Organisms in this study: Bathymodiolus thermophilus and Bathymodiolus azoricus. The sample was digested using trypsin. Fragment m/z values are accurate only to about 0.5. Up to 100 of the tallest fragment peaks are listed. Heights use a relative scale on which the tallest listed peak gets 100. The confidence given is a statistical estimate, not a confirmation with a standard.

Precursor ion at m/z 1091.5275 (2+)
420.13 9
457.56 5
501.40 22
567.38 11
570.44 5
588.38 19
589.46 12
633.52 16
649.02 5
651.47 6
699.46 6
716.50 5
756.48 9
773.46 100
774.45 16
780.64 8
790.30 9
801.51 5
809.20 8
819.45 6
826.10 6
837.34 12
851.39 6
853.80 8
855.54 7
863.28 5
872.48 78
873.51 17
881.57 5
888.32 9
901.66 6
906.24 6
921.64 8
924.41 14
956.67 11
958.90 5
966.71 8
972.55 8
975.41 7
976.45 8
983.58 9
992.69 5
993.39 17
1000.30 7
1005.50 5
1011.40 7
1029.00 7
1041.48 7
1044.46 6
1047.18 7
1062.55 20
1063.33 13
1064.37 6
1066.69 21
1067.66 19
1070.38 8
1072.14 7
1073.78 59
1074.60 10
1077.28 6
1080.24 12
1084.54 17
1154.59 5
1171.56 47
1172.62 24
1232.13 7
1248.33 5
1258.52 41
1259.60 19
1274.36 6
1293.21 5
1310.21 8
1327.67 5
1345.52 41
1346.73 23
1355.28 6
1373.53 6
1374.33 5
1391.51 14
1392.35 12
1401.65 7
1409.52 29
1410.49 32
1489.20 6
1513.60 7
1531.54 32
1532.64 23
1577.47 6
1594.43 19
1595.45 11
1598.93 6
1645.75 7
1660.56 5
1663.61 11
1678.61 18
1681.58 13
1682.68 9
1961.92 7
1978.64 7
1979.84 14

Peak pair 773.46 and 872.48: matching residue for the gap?
Subtraction gives 99.02, which matches the residue mass of valine (V) (99.07).

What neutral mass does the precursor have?
Mass (neutral) 2181.040 Da, computed as (m/z − 1.00728) × 2.

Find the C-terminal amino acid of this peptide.
Lysine (K).

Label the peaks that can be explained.
m/z 501.40: y(5)+
m/z 588.38: y(6)+
m/z 716.50: y(7)+
m/z 773.46: y(8)+
m/z 872.48: y(9)+
m/z 1084.54: y(11)+
m/z 1171.56: y(12)+
m/z 1258.52: y(13)+
m/z 1345.52: y(14)+
m/z 1531.54: y(15)+
m/z 1678.61: y(16)+
m/z 992.69: y(19)++
m/z 837.34: b(7)+
m/z 924.41: b(8)+
m/z 1011.40: b(9)+
m/z 1409.52: b(13)+
m/z 1594.43: b(15)+
m/z 1681.58: b(16)+
m/z 855.54: y(9)-NH3+
m/z 1154.59: y(12)-NH3+
m/z 1327.67: y(14)-H2O+
m/z 1513.60: y(15)-H2O+
m/z 819.45: b(7)-H2O+
m/z 906.24: b(8)-H2O+
m/z 993.39: b(9)-H2O+
m/z 1391.51: b(13)-H2O+
m/z 1663.61: b(16)-H2O+
m/z 1961.92: b(19)-NH3+
m/z 809.20: a(7)+
m/z 983.58: y(19)-H2O++ or a(9)+
m/z 774.45: y(8)+ M+1
m/z 873.51: y(9)+ M+1
m/z 1172.62: y(12)+ M+1
m/z 1259.60: y(13)+ M+1
m/z 1392.35: b(13)-H2O+ M+1
m/z 1410.49: b(13)+ M+1
m/z 1532.64: y(15)+ M+1
m/z 1595.45: b(15)+ M+1
m/z 1682.68: b(16)+ M+1

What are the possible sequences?
TPASFFWSSSPDVGQSPSLGK
How sure: almost certain, 99%
Alternative assignments: none found